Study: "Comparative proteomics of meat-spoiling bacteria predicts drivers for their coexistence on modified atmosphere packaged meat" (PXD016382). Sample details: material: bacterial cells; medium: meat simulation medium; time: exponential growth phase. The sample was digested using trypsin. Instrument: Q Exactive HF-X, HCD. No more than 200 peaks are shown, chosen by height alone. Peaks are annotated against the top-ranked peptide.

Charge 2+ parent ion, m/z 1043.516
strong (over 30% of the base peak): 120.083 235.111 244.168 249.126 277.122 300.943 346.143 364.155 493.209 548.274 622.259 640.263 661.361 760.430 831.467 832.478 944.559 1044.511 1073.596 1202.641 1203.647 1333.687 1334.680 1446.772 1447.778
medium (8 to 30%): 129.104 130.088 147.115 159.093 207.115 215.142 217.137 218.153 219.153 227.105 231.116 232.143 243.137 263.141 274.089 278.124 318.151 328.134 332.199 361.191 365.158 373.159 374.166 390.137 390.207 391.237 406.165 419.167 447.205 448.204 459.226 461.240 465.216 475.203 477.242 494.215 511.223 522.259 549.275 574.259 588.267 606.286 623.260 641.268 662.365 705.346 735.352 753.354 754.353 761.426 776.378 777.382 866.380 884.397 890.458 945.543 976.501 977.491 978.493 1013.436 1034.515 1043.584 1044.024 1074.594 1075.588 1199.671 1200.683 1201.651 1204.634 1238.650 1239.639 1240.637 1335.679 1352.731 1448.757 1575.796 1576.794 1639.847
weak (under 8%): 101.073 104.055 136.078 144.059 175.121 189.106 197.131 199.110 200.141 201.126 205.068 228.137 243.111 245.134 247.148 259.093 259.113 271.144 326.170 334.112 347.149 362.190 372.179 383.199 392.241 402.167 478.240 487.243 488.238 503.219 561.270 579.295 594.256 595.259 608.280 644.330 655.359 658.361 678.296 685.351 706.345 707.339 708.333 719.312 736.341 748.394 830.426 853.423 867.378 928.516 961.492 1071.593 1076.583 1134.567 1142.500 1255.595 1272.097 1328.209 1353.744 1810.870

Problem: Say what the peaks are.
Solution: y1 (147.115) | y2 (218.153) | y3 (332.199) | y4 (461.240) | y5 (548.274) | y6 (661.361) | y7 (760.430) | y8 (831.467) | y9 (944.559) | y10 (1073.596) | y11 (1202.641) | y12 (1333.687) | y13 (1446.772) | b2 (277.122) | b3 (364.155) | b4 (511.223) | b5 (640.263) | b6 (753.354) | b7 (884.397) | b8 (1013.436) | y1-18 (129.104) | y1-17 (130.088) | y2-18 (200.141) | y2-17 (201.126) | y6-17 (644.330) | b2-18 (259.113) | b3-18 (346.143) | b4-18 (493.209) | b5-18 (622.259) | b7-18 (866.380) | a2 (249.126) | precursor-18^2+ (1034.515) | internal-FS-28 (207.115) | internal-EI-28 (215.142) | internal-FS (235.111) | internal-EI (243.137) | internal-IM (245.134) | internal-EEI (372.179) | internal-MEE (390.137) | internal-FEI (390.207) | internal-SENA (402.167) | internal-SFEI (477.242) | immonium M (104.055) | immonium F (120.083) | b2 isotope (278.124) | b3-18 isotope (347.149) | b3 isotope (365.158) | b4-18 isotope (494.215) | y5 isotope (549.275) | b5-18 isotope (623.260) | b5 isotope (641.268) | y6 isotope (662.365) | b6 isotope (754.353) | b7-18 isotope (867.378) | y10 isotope (1074.594) | y11 isotope (1203.647) | y12 isotope (1334.680) | y12 2nd isotope (1335.679) | y13 isotope (1447.778)

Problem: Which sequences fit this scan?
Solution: EFSFEIMEEIAVLSENAK
Est. probability: 90%